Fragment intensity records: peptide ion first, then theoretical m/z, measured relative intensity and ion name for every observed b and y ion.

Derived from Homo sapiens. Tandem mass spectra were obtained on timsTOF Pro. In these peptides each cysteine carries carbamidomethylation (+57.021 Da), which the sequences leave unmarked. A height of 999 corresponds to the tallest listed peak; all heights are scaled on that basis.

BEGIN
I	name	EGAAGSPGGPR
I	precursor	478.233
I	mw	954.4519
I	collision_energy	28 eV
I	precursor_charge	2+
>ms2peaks
	329.193: I = 408 "y(3)"
	386.215: I = 511 "y(4)"
	473.199: I = 482 "b(6)"
	483.267: I = 551 "y(5)"
	570.299: I = 390 "y(6)"
	627.321: I = 614 "y(7)"
	698.358: I = 999 "y(8)"
	769.395: I = 379 "y(9)"
	826.417: I = 281 "y(10)"
END

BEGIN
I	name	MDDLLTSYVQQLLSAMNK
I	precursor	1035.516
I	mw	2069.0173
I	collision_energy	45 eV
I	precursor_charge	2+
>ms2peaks
	362.102: I = 999 "b(3)"
	463.233: I = 224 "y(4)"
	475.186: I = 271 "b(4)"
	550.265: I = 299 "y(5)"
	588.270: I = 334 "b(5)"
	663.349: I = 232 "y(6)"
	689.317: I = 287 "b(6)"
	776.349: I = 316 "b(7)"
	776.433: I = 142 "y(7)"
	904.492: I = 82 "y(8)"
	939.413: I = 117 "b(8)"
	1032.551: I = 162 "y(9)"
	1131.619: I = 147 "y(10)"
	1294.598: I = 135 "b(11)"
	1294.682: I = 122 "y(11)"
	1381.714: I = 199 "y(12)"
	1407.682: I = 120 "b(12)"
	1482.762: I = 222 "y(13)"
	1595.846: I = 217 "y(14)"
END

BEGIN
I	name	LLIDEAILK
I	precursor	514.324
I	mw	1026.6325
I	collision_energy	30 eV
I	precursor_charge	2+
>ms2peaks
	227.175: I = 172 "b(2)"
	260.197: I = 130 "y(2)"
	373.281: I = 80 "y(3)"
	444.318: I = 132 "y(4)"
	573.361: I = 153 "y(5)"
	655.366: I = 144 "b(6)"
	688.388: I = 160 "y(6)"
	768.450: I = 80 "b(7)"
	801.472: I = 999 "y(7)"
	914.556: I = 265 "y(8)"
END

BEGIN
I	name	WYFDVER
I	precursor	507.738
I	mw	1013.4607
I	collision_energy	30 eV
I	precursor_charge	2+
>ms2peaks
	304.162: I = 151 "y(2)"
	403.230: I = 372 "y(3)"
	518.257: I = 93 "y(4)"
	665.325: I = 999 "y(5)"
	828.389: I = 399 "y(6)"
END